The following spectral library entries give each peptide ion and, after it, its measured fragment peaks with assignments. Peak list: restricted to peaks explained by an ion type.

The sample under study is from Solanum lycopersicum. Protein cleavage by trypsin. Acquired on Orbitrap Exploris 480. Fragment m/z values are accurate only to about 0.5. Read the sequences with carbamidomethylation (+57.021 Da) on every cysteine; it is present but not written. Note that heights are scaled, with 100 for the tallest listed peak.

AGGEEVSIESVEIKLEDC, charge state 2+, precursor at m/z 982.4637
129.17 28 b_2
179.07 25 y_1
186.03 18 b_3
294.05 28 y_2
297.12 16 b_4-H2O
315.12 37 b_4
426.14 22 b_5-H2O
444.16 50 b_5
515.20 21 a_6
536.21 14 y_4
543.25 34 b_6
612.29 16 b_7-H2O
630.24 21 b_7
664.31 100 y_5
665.32 21 y_5 M+1
777.43 48 y_6
906.39 38 y_7
1005.47 23 y_8
1092.54 25 y_9
1093.53 17 y_9 M+1
1221.53 46 y_10
1222.52 17 y_10 M+1
1334.70 15 y_11
1421.66 39 y_12
1422.74 18 y_12 M+1
Assignment confidence: 99%

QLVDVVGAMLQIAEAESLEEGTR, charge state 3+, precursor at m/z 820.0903
175.09 33 y_1
333.16 30 y_3
456.29 72 b_4
462.32 38 y_4
591.33 57 y_5
782.54 49 b_8
791.35 61 y_7
920.41 61 y_8
991.52 86 y_9
992.50 50 y_9 M+1
1120.50 78 y_10
1121.44 36 y_10 M+1
1156.58 28 y_22-H2O^2
1191.59 100 y_11
1304.58 35 y_12
Assignment confidence: 99%

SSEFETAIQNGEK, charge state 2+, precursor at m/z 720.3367
129.05 22 y_1-H2O
147.07 21 y_1 or a_2
157.01 38 b_2-H2O
175.11 27 b_2
259.15 16 y_2-NH3
276.15 16 y_2 or a_3
286.10 58 b_3-H2O
304.12 28 b_3
333.18 23 y_3
429.19 19 y_4-H2O
433.10 16 b_4-H2O
447.21 57 y_4
557.28 25 y_5-H2O
558.23 31 y_5-NH3
568.79 17 y_10^2
575.32 69 y_5
688.37 63 y_6
689.46 21 y_6 M+1
759.43 65 y_7
843.41 22 y_8-NH3
860.46 100 y_8
861.47 36 y_8 M+1
989.52 83 y_9
990.51 22 y_9 M+1
1136.54 50 y_10
1137.46 22 y_10 M+1
Assignment confidence: 99%

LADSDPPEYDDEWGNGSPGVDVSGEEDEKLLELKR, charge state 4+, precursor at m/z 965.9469
159.10 26 immonium W
175.11 8 y_1
185.10 7 b_2
272.20 8 a_3
300.12 7 b_3
369.23 12 b_4-H2O
416.32 5 y_3
484.25 5 b_5-H2O
502.27 12 b_5
545.39 6 y_4
658.46 6 y_5
671.83 15 y_18^3
771.54 7 y_6
773.65 14 y_13^2
823.22 10 y_14^2
825.42 7 b_8
826.52 5 b_8 M+1
880.64 17 y_15^2
899.55 6 y_7
930.11 6 y_16^2
958.68 14 y_17^2 or y_26^3
988.46 5 b_9
1007.28 100 y_18^2
1028.70 7 y_8
1050.67 6 y_19^2
1079.24 11 y_20^2
1114.79 14 y_30-H2O^3
1120.87 10 y_30^3
1136.27 5 y_21^2
1164.83 13 y_22^2
1347.50 8 b_12
1458.76 6 y_12
1545.84 8 y_13 or b_29^2
Assignment confidence: 99%